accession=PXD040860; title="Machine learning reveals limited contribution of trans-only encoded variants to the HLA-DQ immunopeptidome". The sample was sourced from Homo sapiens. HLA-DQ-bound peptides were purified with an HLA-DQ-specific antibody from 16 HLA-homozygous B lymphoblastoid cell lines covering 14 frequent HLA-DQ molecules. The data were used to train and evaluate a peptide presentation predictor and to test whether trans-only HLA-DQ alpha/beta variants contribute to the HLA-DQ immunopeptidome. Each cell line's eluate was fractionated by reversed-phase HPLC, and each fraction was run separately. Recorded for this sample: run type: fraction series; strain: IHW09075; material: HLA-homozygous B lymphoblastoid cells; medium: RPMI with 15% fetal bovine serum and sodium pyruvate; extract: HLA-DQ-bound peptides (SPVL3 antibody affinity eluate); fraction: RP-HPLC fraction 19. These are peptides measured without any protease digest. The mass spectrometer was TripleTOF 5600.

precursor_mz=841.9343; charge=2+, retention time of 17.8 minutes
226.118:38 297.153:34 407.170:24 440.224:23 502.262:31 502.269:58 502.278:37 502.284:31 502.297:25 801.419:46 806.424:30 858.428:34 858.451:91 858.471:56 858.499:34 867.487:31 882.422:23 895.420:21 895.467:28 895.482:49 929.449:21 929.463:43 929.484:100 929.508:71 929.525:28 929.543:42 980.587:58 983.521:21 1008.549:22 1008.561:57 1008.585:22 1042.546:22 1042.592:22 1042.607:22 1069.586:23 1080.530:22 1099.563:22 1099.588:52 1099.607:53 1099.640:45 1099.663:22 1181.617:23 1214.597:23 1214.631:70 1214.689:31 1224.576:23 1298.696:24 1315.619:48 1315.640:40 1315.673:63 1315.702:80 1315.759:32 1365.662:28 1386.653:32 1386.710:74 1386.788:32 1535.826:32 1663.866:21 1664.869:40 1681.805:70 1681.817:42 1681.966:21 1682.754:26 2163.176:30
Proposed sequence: APQATDGLAGALDARQQ, 0.99
Formula: C69H115N23O26 | Error: +9.3 ppm | Explained intensity: 26% | Cleavages seen: 10 of 16 | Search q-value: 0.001 | Source protein: Target of Myb1 membrane trafficking protein (TOM1, O60784) | Protein positions: 388-404 | Protein's organism: Homo sapiens | Measured neutral mass: 1681.854 Da | Residues whose order the peaks leave open: P2-Q3, A11-D13, A14-Q17
Annotated peaks: 502.269 [y4], 801.419 [y7], 858.451 [y8], 929.484 [y9], 1042.546 [y10], 1099.588 [y11], 1214.597 [y12], 1315.673 [y13], 1386.710 [y14], 806.424 [y16^2], 297.153 [b3], 882.422 [b10], 1181.617 [b13]